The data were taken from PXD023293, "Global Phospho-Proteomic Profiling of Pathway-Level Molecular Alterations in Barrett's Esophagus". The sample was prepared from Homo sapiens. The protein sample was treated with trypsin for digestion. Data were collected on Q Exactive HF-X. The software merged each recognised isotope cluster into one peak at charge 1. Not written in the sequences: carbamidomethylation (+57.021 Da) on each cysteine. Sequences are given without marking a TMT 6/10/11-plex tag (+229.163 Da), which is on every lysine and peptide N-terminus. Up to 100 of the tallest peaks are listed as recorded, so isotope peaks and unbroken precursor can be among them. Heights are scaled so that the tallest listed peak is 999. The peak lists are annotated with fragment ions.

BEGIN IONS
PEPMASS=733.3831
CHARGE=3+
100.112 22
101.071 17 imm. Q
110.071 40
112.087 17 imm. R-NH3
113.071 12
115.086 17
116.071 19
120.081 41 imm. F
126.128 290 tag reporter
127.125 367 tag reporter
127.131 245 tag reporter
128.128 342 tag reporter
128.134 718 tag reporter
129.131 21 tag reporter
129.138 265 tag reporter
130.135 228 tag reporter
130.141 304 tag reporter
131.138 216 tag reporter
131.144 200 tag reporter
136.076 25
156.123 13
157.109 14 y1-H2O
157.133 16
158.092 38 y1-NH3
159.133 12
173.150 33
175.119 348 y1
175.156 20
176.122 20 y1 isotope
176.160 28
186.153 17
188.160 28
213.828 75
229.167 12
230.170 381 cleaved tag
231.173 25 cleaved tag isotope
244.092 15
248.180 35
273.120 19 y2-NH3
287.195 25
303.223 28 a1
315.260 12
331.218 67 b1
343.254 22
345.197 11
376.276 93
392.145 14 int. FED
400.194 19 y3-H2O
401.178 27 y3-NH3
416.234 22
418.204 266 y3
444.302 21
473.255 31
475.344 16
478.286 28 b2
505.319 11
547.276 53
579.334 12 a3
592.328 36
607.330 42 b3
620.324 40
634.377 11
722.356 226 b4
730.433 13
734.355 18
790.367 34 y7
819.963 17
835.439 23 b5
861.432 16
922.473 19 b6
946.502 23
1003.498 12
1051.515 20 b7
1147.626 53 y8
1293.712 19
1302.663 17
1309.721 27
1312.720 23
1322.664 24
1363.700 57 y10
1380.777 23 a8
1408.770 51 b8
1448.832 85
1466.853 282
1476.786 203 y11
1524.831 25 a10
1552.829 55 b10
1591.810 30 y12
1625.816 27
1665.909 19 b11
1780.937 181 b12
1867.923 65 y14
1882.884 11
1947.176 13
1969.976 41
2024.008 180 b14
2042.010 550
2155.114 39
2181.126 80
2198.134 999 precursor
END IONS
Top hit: TFEDISEKGSLDQDR
Reliability: 99%
Chemical formula: C88[13C]8H154N22[15N]2O34
Monoisotopic mass: 2197.1268 Da
Error: +0.3 ppm
Bond coverage: 12 of 14
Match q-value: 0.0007
Measured neutral mass: 2197.127 Da
Order taken from the database: G9-S10, Q13-D14